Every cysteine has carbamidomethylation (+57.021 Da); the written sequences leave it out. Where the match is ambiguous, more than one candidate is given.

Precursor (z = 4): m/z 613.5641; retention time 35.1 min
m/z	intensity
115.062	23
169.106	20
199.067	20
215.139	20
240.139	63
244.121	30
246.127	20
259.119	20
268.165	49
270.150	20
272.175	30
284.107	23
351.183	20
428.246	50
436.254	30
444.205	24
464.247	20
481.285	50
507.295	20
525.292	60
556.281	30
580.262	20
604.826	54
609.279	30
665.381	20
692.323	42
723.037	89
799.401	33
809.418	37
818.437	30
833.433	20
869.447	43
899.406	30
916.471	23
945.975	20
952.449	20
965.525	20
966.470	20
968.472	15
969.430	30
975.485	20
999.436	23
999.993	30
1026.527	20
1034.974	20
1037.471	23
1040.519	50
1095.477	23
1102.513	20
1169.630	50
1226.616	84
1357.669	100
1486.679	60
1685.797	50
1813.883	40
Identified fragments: [(272.18, "y2 +PR"), (1040.52, "y10"), (1357.67, "y13 +STE"), (1486.68, "y14 +E"), (1685.80, "y16 +AQ"), (965.53, "b10"), (525.29, "y4-H2O"), (966.47, "y9-NH3"), (268.17, "b3-H2O"), (436.25, "b5-H2O"), (507.30, "b6-H2O")]
Best match: ATIPAALQAQESTEGPGTGQDRPR, 60%
Observed mass: 2450.227 Da

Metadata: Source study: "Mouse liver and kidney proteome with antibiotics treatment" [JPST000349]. The sample comes from Mus musculus. The digest was prepared with trypsin. For these measurements the instrument was TripleTOF 5600.